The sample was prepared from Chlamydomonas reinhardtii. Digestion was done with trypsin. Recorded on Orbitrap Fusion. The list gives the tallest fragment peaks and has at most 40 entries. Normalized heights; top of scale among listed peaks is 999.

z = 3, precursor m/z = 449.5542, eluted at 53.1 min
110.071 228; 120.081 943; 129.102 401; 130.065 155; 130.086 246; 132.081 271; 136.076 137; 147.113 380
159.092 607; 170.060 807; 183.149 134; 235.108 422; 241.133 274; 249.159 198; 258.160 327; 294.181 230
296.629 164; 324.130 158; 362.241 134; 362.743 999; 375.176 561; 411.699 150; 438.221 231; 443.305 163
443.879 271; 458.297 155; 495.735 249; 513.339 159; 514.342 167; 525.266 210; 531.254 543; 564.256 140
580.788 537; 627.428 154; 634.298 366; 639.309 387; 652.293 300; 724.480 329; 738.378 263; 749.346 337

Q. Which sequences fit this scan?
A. WVADHVNSGSFK
Match confidence: high, 99%

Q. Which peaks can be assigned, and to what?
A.
mz,ion
147.11,y1
294.18,y2
525.27,y5
639.31,y6
738.38,y7
438.22,y8^2
495.74,y9^2
531.25,y10^2
580.79,y11^2
411.70,b7^2
129.10,y1-H2O
130.09,y1-NH3
258.16,a2
443.88,precursor-NH3^3
235.11,internal SF
324.13,internal ADH
110.07,Imm-H
120.08,Imm-F
159.09,Imm-W